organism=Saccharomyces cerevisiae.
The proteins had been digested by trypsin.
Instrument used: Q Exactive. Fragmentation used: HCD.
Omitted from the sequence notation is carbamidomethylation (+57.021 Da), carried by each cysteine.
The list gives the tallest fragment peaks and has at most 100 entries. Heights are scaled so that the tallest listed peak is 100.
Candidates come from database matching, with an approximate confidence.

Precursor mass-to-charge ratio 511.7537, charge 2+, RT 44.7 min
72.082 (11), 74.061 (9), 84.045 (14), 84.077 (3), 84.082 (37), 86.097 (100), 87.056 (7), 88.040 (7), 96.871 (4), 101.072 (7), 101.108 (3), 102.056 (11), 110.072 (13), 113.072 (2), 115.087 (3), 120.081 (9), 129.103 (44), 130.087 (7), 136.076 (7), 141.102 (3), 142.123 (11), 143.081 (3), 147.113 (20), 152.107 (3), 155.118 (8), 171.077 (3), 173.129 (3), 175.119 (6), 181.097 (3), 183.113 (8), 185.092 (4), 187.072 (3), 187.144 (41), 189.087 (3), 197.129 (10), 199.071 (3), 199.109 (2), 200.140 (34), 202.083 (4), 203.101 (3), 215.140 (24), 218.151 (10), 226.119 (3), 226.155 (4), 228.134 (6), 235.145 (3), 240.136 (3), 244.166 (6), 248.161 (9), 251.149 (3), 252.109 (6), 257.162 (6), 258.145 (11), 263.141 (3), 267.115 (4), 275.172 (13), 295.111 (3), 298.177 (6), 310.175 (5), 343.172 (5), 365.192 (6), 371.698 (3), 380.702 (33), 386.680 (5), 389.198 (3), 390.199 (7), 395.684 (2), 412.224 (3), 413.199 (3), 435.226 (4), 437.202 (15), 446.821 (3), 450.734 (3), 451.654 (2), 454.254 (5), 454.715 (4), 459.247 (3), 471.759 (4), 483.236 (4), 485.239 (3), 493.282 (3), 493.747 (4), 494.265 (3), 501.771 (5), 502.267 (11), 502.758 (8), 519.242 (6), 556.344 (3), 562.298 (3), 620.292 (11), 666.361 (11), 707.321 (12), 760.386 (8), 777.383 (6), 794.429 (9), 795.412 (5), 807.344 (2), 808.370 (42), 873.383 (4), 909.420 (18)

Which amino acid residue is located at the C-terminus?
Residue: lysine (K).

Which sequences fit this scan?
ITTSTEDQK
How sure: 99%

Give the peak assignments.
imm L/I at 86.097, y1-H2O at 129.103, y7 at 808.370, a2 at 187.144, imm K-NH3 at 84.082, b2 at 215.140, y1 at 147.113, y8 at 909.420, imm E-H2O at 84.045, y2 at 275.172, y6 at 707.321, y5 at 620.292, y2-NH3 at 258.145, imm E at 102.056, b2-H2O at 197.129, imm T at 74.061, imm D at 88.040, y1-NH3 at 130.087, imm Q at 101.072, y3 at 390.199, y2-H2O at 257.162, y4 at 519.242, b3-H2O at 298.177, imm K at 101.108, y7-H2O 2+ at 395.684

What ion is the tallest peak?
m/z 86.097 is assigned as imm L/I, that is, the immonium ion of leucine or isoleucine.

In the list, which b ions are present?
b2.

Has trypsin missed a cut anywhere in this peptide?
Missed sites: 0.

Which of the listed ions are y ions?
y1, y2, y3, y4, y5, y6, y7 and y8.